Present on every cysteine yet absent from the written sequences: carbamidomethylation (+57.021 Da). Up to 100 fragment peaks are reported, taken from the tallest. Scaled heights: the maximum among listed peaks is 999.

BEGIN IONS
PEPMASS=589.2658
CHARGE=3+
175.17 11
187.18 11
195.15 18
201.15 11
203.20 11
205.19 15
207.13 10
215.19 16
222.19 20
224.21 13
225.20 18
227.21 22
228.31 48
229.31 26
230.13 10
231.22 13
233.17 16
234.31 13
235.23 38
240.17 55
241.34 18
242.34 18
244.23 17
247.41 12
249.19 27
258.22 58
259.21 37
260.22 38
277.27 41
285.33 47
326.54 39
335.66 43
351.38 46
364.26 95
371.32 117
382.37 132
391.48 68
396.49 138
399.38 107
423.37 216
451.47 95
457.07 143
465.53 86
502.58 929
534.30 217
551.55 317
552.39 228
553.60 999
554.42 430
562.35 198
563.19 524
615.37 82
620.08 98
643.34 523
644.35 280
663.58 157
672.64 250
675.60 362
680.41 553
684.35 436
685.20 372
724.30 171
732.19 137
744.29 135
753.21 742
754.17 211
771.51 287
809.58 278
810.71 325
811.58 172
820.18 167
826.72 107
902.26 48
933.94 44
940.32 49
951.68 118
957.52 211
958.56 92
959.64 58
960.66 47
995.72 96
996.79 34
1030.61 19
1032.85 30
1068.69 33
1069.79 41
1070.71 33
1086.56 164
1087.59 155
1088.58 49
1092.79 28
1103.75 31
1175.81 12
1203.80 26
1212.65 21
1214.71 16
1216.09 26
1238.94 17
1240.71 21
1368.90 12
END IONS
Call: GGFHEDQWEKEFEK, 99%
Modified residues: none
Elemental formula: C80H108N20O26
Calculated monoisotopic mass: 1764.7744 Da
Error: +0.7 ppm
Bond coverage: 11 of 13
Organism: Homo sapiens
Observed mass: 1764.776 Da
Order not fixed by the main ion series: F12-E13
Interpreted peaks:
mz,ion
258.22,y(2)-H2O
371.32,a(4)
399.38,b(4)
423.37,y(3)
502.58,y(11)+++
551.55,y(12)+++
552.39,y(4)
553.60,y(8)-H2O++
562.35,y(8)++
615.37,a(6)
620.08,y(9)++
643.34,b(6)
644.35,b(6) 13C
663.58,b(11)-H2O++
672.64,b(11)++
675.60,y(10)-H2O++
680.41,y(5)
684.35,y(10)++
753.21,y(11)++
771.51,b(7)
809.58,y(6)
810.71,b(13)++
826.72,y(12)++
957.52,b(8)
958.56,b(8) 13C
995.72,y(7)
996.79,y(7) 13C
1086.56,b(9)

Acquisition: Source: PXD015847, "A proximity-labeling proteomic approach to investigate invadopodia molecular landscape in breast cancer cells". The sample was obtained from Homo sapiens. Conditions of this sample: strain: MDA-MB-231; material: cells; extract: avidin pulldown of biotinylated proteins. The digesting enzyme was trypsin. Instrument | LTQ Orbitrap Velos. Fragment m/z values are accurate only to about 0.5.